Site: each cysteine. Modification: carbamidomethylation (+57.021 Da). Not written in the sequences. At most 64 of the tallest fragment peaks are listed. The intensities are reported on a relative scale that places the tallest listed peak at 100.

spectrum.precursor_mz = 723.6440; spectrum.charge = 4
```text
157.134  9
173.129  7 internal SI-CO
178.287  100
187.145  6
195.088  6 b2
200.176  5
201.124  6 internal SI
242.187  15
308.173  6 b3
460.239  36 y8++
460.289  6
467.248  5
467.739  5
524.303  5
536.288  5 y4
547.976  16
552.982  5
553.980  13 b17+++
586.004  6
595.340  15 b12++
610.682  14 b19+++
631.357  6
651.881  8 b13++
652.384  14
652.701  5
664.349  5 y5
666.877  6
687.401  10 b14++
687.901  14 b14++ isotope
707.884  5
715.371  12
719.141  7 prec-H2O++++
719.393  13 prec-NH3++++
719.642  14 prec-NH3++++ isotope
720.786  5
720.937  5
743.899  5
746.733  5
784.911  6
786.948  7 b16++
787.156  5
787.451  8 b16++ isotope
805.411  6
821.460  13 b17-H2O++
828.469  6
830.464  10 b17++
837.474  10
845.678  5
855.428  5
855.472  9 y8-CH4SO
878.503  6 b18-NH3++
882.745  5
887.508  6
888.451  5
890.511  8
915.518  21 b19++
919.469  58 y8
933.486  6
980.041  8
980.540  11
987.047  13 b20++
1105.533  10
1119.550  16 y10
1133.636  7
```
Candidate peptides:
* GHIINKGEAIGVIAAQSIGE(+14.02)PGTQLTM(+15.99)R (uncertain)

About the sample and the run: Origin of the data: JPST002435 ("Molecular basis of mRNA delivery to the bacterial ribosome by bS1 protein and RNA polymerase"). Sample: Escherichia coli. Experimental condition: fraction: peptide SEC fraction 6. Protein cleavage by trypsin. Precursors were fragmented using HCD; instrument: Orbitrap Fusion Lumos.